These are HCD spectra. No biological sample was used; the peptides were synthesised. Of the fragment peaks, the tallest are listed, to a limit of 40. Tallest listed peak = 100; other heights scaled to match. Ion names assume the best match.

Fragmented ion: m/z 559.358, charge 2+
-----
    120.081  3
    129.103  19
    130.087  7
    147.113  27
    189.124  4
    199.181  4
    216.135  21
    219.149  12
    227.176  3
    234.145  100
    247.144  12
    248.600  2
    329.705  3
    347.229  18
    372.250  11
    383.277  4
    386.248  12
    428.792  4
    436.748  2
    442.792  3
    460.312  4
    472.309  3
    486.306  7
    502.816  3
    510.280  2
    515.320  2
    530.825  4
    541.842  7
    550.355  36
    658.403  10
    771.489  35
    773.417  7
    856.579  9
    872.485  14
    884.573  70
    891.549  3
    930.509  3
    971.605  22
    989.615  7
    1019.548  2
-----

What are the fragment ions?
147.113 [y(1)], 234.145 [y(2)], 347.229 [y(3)], 460.312 [y(4)], 891.549 [y(7)], 502.816 [y(8)^2], 227.176 [b(2)], 383.277 [b(3)], 658.403 [b(5)], 329.705 [b(5)^2], 771.489 [b(6)], 386.248 [b(6)^2], 884.573 [b(7)], 442.792 [b(7)^2], 971.605 [b(8)], 486.306 [b(8)^2], 129.103 [y(1)-H2O], 130.087 [y(1)-NH3], 216.135 [y(2)-H2O], 199.181 [a(2)], 856.579 [a(7)], 550.355 [prec-H2O^2], 120.081 [imm(F)]

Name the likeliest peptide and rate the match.
LLRQFLISK [0.99]

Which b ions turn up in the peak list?
b2, b3, b5, b6, b7 and b8.

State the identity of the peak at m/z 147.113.
m/z 147.113, ion y(1), the last residue (K), charge 1+.